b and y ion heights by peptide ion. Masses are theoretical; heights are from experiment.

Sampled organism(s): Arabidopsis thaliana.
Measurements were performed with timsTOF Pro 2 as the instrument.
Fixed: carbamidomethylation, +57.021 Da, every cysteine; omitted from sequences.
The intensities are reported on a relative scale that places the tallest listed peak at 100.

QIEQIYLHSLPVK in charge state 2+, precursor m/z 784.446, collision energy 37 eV
343.23 [56] "y3"
371.19 [73] "b3"
499.25 [71] "b4"
543.35 [75] "y5"
612.34 [63] "b5"
680.41 [71] "y6"
793.49 [100] "y7"
956.56 [35] "y8"
1025.54 [75] "b8"
1069.64 [56] "y9"
1225.66 [49] "b10"

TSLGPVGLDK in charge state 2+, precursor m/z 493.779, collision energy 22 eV
262.14 [100] "y2"
302.17 [41] "b3"
432.25 [90] "y4"
531.31 [73] "y5"
628.37 [22] "y6"
685.39 [79] "y7"
798.47 [88] "y8"
885.50 [46] "y9"

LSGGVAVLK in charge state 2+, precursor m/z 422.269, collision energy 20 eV
430.30 [36] "y4"
485.27 [38] "b6"
529.37 [31] "y5"
586.39 [51] "y6"
643.41 [100] "y7"
730.45 [64] "y8"

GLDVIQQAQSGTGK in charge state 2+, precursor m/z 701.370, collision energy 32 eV
286.14 [65] "b3"
362.20 [42] "y4"
385.21 [33] "b4"
449.24 [23] "y5"
498.29 [22] "b5"
577.29 [45] "y6"
626.35 [100] "b6"
648.33 [37] "y7"
754.41 [31] "b7"
776.39 [45] "y8"
825.45 [38] "b8"
904.45 [49] "y9"
953.51 [27] "b9"
1017.53 [43] "y10"
1116.60 [17] "y11"
1198.61 [15] "b12"

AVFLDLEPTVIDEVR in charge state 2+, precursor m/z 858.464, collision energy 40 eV
431.27 [51] "b4"
546.29 [56] "b5"
631.34 [100] "y5"
659.38 [75] "b6"
788.42 [62] "b7"
831.46 [46] "y7"
928.51 [56] "y8"
1057.55 [55] "y9"
1170.64 [54] "y10"
1285.66 [37] "y11"

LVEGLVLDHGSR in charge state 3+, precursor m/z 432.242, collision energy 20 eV
342.67 [61] "y6(2+)"
392.21 [70] "y7(2+)"
456.23 [30] "y4"
541.78 [100] "y10(2+)"
571.26 [56] "y5"
591.32 [73] "y11(2+)"
684.34 [23] "y6"
783.41 [29] "y7"

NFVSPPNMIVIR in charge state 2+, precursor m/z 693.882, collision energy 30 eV
262.12 [59] "b2"
361.19 [72] "b3"
387.27 [76] "y3"
448.22 [73] "b4"
545.27 [47] "b5"
842.49 [76] "y7"
939.54 [100] "y8"
1026.58 [62] "y9"
1099.56 [30] "b10"
1125.64 [85] "y10"

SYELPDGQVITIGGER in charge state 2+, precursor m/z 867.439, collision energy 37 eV
380.15 [82] "b3"
493.23 [68] "b4"
531.29 [100] "y5"
632.34 [56] "y6"
844.49 [20] "y8"
890.39 [59] "b8"
989.46 [58] "b9"
1102.54 [73] "b10"
1144.60 [39] "y11"
1241.65 [80] "y12"

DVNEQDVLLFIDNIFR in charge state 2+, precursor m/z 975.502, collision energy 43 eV
322.19 [48] "y2"
329.15 [80] "b3"
458.19 [63] "b4"
549.31 [61] "y4"
586.25 [95] "b5"
664.34 [70] "y5"
701.27 [22] "b6"
777.43 [58] "y6"
800.34 [42] "b7"
913.43 [92] "b8"
924.49 [74] "y7"
1026.51 [68] "b9"
1037.58 [78] "y8"
1150.66 [69] "y9"
1173.58 [49] "b10"
1249.73 [21] "y10"
1286.66 [7] "b11"
1364.76 [51] "y11"
1492.82 [100] "y12"

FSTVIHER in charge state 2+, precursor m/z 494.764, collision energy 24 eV
304.16 [60] "y2"
441.22 [14] "y3"
548.31 [84] "b5"
554.30 [81] "y4"
653.37 [100] "y5"
685.37 [61] "b6"
754.42 [56] "y6"
814.41 [54] "b7"
841.45 [80] "y7"

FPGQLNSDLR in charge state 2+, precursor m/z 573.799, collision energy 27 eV
302.15 [93] "b3"
604.30 [74] "y5"
717.39 [76] "y6"
845.45 [71] "y7"
859.39 [100] "b8"
902.47 [55] "y8"
999.52 [39] "y9"

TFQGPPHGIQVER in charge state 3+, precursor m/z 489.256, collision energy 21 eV
249.12 [45] "b2"
377.18 [33] "b3"
419.73 [58] "y7(2+)"
434.20 [39] "b4"
468.26 [38] "y8(2+)"
516.78 [43] "y9(2+)"
531.29 [47] "y4"
545.29 [100] "y10(2+)"
609.32 [94] "y11(2+)"
628.31 [24] "b6"
644.37 [33] "y5"
701.39 [63] "y6"
838.45 [25] "y7"
935.47 [26] "b9"
935.51 [22] "y8"
1032.56 [6] "y9"

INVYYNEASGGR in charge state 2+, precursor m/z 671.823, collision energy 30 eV
228.13 [87] "b2"
289.16 [100] "y3"
327.20 [37] "b3"
447.23 [36] "y5"
490.27 [81] "b4"
576.27 [49] "y6"
690.32 [44] "y7"
853.38 [44] "y8"
1016.44 [76] "y9"
1115.51 [59] "y10"
1229.55 [15] "y11"